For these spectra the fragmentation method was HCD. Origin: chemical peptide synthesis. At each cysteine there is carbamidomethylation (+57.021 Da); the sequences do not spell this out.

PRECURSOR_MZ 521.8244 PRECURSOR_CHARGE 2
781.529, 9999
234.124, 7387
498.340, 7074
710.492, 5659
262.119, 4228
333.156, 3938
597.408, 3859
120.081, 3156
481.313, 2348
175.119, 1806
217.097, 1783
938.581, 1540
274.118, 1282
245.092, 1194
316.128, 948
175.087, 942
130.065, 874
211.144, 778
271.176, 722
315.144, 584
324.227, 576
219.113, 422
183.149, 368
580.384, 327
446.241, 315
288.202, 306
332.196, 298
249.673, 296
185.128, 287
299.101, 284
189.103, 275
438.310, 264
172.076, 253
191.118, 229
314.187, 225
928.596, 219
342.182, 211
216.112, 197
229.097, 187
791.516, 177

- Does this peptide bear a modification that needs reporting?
  Modifications to report: none.

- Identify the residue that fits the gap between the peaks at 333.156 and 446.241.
  gap=113.085; residue=leucine or isoleucine (L/I); residue mass=113.084

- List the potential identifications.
  * NFALVPLLR [very strong, 99%]

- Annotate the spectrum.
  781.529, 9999 [y7+]
234.124, 7387 [a2+]
498.340, 7074 [y4+]
710.492, 5659 [y6+]
262.119, 4228 [b2+]
333.156, 3938 [b3+]
597.408, 3859 [y5+]
120.081, 3156 [F immonium]
481.313, 2348 [y4-NH3+]
175.119, 1806 [y1+]
217.097, 1783 [n/a]
938.581, 1540 [n/a]
274.118, 1282 [n/a]
245.092, 1194 [b2-NH3+]
316.128, 948 [b3-NH3+]
175.087, 942 [n/a]
130.065, 874 [n/a]
211.144, 778 [int. PL]
271.176, 722 [y2-NH3+]
315.144, 584 [b3-H2O+]
324.227, 576 [int. PLL]
219.113, 422 [int. FA]
183.149, 368 [int. PL-CO]
580.384, 327 [y5-NH3+]
446.241, 315 [b4+]
288.202, 306 [y2+]
332.196, 298 [int. FAL]
249.673, 296 [y4++]
185.128, 287 [int. AL]
299.101, 284 [n/a]
189.103, 275 [n/a]
438.310, 264 [n/a]
172.076, 253 [n/a]
191.118, 229 [int. FA-CO]
314.187, 225 [n/a]
928.596, 219 [y8+]
342.182, 211 [n/a]
216.112, 197 [n/a]
229.097, 187 [n/a]
791.516, 177 [n/a]

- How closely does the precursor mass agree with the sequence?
  The m/z should be 521.8240 in theory, so the error is +0.7 ppm.

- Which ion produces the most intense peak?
  The ion observed at m/z 781.529 is y7+. It represents the last 7 residues (ALVPLLR), charge 1+.

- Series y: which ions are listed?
  y1, y2, y4, y5, y6, y7 and y8.

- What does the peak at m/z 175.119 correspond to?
  It is y1+ at m/z 175.119: the last residue (R), charge 1+.